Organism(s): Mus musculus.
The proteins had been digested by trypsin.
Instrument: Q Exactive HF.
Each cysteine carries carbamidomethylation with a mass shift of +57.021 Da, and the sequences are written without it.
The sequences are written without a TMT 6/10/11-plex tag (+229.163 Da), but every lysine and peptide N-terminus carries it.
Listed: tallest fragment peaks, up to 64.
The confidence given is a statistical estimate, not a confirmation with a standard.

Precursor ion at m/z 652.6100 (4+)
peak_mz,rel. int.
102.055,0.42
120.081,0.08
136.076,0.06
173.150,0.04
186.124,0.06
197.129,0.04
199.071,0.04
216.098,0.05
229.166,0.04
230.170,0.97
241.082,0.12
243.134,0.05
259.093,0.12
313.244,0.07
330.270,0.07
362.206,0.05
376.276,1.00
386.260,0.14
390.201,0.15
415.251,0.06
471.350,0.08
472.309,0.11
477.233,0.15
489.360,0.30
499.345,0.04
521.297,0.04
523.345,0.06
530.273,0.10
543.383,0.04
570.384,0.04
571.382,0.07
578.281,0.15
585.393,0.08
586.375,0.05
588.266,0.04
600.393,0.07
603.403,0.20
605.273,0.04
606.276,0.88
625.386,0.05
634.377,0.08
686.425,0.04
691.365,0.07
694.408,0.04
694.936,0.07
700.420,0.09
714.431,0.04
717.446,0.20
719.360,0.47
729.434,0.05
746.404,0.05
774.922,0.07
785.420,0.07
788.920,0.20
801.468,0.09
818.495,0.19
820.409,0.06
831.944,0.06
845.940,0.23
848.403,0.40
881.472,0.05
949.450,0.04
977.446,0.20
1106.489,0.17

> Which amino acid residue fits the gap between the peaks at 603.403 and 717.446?
The gap is 114.043, which matches asparagine (N), residue mass 114.043.

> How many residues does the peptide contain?
16 residues long.

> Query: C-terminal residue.
Lysine [K].

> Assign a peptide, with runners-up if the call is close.
CSELEEELKNVTNNLK 90%

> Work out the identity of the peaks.
102.055 -> imm. E, 216.098 -> TN internal, 230.170 -> cleaved tag, 241.082 -> EE-H2O internal, 243.134 -> EL internal, 259.093 -> EE internal, 362.206 -> a1, 376.276 -> y1, 390.201 -> b1, 471.350 -> y2-H2O, 472.309 -> KN internal, 477.233 -> b2, 489.360 -> y2, 578.281 -> a3, 585.393 -> y3-H2O, 586.375 -> y3-NH3, 588.266 -> b3-H2O, 600.393 -> ELK internal, 603.403 -> y3, 606.276 -> b3, 686.425 -> y8-NH3++, 691.365 -> a4, 694.936 -> y8++, 700.420 -> y4-NH3, 714.431 -> ELKN internal, 717.446 -> y4, 719.360 -> b4, 729.434 -> EELK internal, 788.920 -> b9++, 801.468 -> y5-NH3, 818.495 -> y5, 820.409 -> a5, 845.940 -> b10++, 848.403 -> b5, 949.450 -> a6, 977.446 -> b6, 1106.489 -> b7

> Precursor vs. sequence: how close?
Since the calculated m/z is 652.6121, the error works out to -3.3 ppm.

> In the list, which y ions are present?
y1, y2, y3, y4, y5 and y8.

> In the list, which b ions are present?
b1, b2, b3, b4, b5, b6, b7, b9 and b10.